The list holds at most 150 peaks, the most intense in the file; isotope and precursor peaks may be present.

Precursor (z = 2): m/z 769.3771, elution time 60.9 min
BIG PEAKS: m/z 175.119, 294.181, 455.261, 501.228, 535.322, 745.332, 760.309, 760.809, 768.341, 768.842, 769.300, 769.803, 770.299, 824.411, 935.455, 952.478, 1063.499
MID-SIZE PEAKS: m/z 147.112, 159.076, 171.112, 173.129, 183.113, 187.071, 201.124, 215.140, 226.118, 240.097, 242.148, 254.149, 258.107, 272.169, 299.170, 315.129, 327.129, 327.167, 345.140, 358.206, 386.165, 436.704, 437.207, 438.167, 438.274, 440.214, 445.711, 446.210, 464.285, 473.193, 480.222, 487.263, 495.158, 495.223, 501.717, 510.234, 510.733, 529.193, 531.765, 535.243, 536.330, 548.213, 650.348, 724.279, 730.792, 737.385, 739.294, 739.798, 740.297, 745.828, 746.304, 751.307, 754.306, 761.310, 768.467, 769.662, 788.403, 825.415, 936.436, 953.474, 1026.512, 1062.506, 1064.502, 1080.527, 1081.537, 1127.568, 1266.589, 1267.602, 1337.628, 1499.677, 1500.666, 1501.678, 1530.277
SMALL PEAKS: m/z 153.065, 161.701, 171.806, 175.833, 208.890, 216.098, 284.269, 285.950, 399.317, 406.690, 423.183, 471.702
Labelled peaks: 147.112: y1+, 294.181: y2+, 464.285: y4+, 535.322: y5+, 650.348: y6+, 737.385: y7+, 824.411: y8+, 952.478: y9+, 1080.527: y10+, 1266.589: y12+, 1337.628: y13+, 201.124: b2+, 1063.499: y10-NH3+, 531.765: y10-H2O++, 183.113: b2-H2O+, 254.149: b3-H2O+, 440.214: b5-H2O+, 173.129: a2+, 216.098: SAG internal, 240.097: AGE-H2O internal, 242.148: AGL internal, 258.107: AGE internal, 315.129: GEQ internal, 345.140: SAGE internal, 386.165: EQQ internal, 536.330: y5+ 13C, 825.415: y8+ 13C, 953.474: y9+ 13C, 1064.502: y10-NH3+ 13C, 1081.537: y10+ 13C, 1267.602: y12+ 13C
Possible identities:
1) LSAGEQQSSDAGLFK - high, 99%
PTMs: none; Monoisotopic mass: 1536.7420 Da; Precursor error: -1.5 ppm; Explained intensity: 32%; From protein: RNA binding motif protein 6 (Rbm6, A0A8I6A326); Location: 373-387; Species: Rattus norvegicus; Neutral mass: 1536.740 Da; Order not fixed by the main ion series: L1-S2, G4-E5, G12-L13

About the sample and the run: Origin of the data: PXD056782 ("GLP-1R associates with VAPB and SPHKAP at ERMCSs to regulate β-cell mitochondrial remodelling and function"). The origin of the sample is Rattus norvegicus. Recorded for this sample: material: beta cell line (insulinoma cells); extract: anti-FLAG co-immunoprecipitate, on-bead tryptic digest. The protease used was trypsin. Recorded with HCD fragmentation (instrument: Q Exactive).